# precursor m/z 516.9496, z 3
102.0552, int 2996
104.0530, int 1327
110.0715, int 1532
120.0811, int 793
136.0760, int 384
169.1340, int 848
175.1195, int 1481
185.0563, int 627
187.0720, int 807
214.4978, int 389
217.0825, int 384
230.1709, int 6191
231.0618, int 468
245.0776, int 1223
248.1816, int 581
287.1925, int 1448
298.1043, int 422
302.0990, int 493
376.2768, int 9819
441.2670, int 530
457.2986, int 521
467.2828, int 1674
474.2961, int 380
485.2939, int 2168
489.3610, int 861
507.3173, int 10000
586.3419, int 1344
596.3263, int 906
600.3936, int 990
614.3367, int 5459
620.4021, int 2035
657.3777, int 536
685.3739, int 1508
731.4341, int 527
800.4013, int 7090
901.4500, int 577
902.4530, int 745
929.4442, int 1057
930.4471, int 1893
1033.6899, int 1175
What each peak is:
- Imm-E, 102.0552
- Imm-M, 104.0530
- internal AD, 187.0720
- internal DE-CO, 217.0825
- intact tag, 230.1709
- internal DE, 245.0776
- b1, 287.1925
- y1, 376.2768
- a3, 457.2986
- b3-H2O, 467.2828
- b3, 485.2939
- y2, 507.3173
- a4, 586.3419
- b4-H2O, 596.3263
- b4, 614.3367
- y3, 620.4021
- a5, 657.3777
- b5, 685.3739
- y4-H2O, 731.4341
- b6, 800.4013
- a7, 901.4500
- b7, 929.4442
Proposed sequence: [+229.1629]-GPTEADELMK[+229.1629]
Chance of being right: 0.99
Modifications: a TMT 6/10/11-plex tag on the N-terminus and a TMT 6/10/11-plex tag on K10; Chemical formula: C61[13C]8H115N13[15N]2O22S; Calculated mass: 1547.8271 Da; Precursor error: -0.1 ppm; Share of listed intensity explained: 80%; Bond coverage: 8 of 9; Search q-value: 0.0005; Source protein: Glucose-6-phosphate 1-dehydrogenase (G6PD, P11413); Neutral mass: 1547.827 Da

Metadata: The sample originates from Homo sapiens. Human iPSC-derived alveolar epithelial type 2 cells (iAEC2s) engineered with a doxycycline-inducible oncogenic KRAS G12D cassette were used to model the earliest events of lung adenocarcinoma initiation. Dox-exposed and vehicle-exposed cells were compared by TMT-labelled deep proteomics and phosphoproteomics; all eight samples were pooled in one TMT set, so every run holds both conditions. The sample: strain: iPSC line with NKX2-1 GFP and SFTPC tdTomato reporters; material: iPSC-derived alveolar epithelial type 2 cells; genotype: doxycycline-inducible KRAS G12D in AAVS1; extract: whole proteome; tmt mix: doxycycline vs vehicle. The digesting enzyme was trypsin. Instrument used: Q Exactive HF-X. The peak lists were processed by MaxQuant, which moves fragments of known charge to their 1+ m/z.